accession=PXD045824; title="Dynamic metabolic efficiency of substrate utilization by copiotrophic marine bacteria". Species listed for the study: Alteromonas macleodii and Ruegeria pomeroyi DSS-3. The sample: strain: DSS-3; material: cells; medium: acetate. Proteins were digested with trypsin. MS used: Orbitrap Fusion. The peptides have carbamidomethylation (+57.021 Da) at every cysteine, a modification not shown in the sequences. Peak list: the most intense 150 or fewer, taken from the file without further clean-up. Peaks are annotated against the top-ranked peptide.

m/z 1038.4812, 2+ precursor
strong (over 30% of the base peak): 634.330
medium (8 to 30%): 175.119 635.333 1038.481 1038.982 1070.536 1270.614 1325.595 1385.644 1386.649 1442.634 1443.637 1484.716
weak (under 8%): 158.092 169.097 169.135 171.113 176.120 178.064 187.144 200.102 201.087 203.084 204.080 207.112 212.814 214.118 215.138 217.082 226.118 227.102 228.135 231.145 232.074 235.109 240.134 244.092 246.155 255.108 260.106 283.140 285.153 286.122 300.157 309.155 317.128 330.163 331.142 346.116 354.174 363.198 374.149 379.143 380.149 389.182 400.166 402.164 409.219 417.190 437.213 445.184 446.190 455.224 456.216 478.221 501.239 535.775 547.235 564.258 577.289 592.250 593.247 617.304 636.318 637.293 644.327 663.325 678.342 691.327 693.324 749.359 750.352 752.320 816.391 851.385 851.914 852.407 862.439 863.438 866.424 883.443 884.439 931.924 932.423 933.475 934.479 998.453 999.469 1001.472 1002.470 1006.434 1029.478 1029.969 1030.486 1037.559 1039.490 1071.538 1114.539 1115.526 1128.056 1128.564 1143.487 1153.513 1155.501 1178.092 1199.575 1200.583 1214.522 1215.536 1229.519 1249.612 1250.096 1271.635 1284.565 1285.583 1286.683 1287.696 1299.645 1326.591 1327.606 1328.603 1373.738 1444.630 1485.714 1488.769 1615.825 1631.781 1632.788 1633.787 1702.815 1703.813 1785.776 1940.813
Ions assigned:
175.12 y1+ +R
246.16 y2+ +A
409.22 y3+ +Y
634.33 y5+ +PQ
749.36 y6+ +D
862.44 y7+ +L
933.48 y8+ +A
1070.54 y9+ +H
535.78 y9++
1199.58 y10+ +E
1270.61 y11+ +A
1385.64 y12+ +D
693.32 y12++
1484.72 y13+ +V
1631.78 y14+ +F
816.39 y14++
1702.82 y15+ +A
851.91 y15++
931.92 y16++ +C
214.12 b3+ +GGV
374.15 b4+ +C
445.18 b5+ +A
592.25 b6+ +F
691.33 b7+ +V
1006.43 b10+ +DAE
1143.49 b11+ +H
1214.52 b12+ +A
1327.61 b13+ +L
1442.63 b14+ +D
158.09 y1-NH3+
617.30 y5-NH3+
417.19 a5+
564.26 a6+
663.33 a7+
1029.48 parent-H2O++
1038.48 parent++
201.09 int(AE)
204.08 int(CA-CO)
207.11 int(YA-CO)
226.12 int(PQ)
232.07 int(CA)
235.11 int(YA)
300.16 int(ALD)
317.13 int(GVC)
379.14 int(CAF)
389.18 int(PQY)
437.21 int(HALD)
380.15 int(CAF) isotope
446.19 b5+ isotope
635.33 y5+ isotope
863.44 y7+ isotope
932.42 y16++ isotope
934.48 y8+ isotope
1038.98 parent++ isotope
1039.49 parent++ 2nd isotope
1071.54 y9+ isotope
1200.58 y10+ isotope
1328.60 b13+ isotope
1386.65 y12+ isotope
1443.64 b14+ isotope
1444.63 b14+ 2nd isotope
1485.71 y13+ isotope
1632.79 y14+ isotope
1633.79 y14+ 2nd isotope
1703.81 y15+ isotope
Interpretation: GGVCAFVDAEHALDPQYAR - 99%
Modified residues: only the fixed ones | Monoisotopic mass: 2074.9531 Da | Precursor error: -2.5 ppm | Share of listed intensity explained: 74% | Bonds covered: 15 of 18 | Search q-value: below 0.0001 | Species: Ruegeria pomeroyi
Likely interfering peptide: MQAEGANSPADVLLTVDTSR, 2+, precursor 1038.01. Ions: b2+ 260.11, b3+ 331.14, y3+ 363.20, y4+ 478.22, y5+ 577.29, y6+ 678.34, y16+ 1615.83